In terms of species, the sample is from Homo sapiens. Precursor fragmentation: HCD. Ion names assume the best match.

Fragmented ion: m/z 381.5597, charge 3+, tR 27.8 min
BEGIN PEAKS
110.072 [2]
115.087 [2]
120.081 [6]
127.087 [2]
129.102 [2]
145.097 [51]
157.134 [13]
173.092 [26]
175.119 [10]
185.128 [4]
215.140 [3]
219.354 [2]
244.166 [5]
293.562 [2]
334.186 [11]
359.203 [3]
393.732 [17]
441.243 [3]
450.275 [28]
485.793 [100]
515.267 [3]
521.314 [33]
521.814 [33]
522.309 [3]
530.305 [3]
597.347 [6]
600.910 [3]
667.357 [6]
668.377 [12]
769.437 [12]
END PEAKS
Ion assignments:
y1: 175.119
y3: 359.203
y7^2: 393.732
y8^2: 450.275
y9^2: 485.793
y10^2: 521.314
b2: 173.092
y5-NH3: 597.347
y6-NH3: 668.377
y7-NH3: 769.437
a2: 145.097
internal AL-CO: 157.134
internal AL: 185.128
internal LT: 215.140
y10^2+i: 521.814
Putative IDs:
* TAALTAVRPSR (prob. 0.99)
Theoretical neutral mass: 1141.6568 Da; Error: +0.5 ppm; Taxon: Homo sapiens; Precursor neutral mass: 1141.657 Da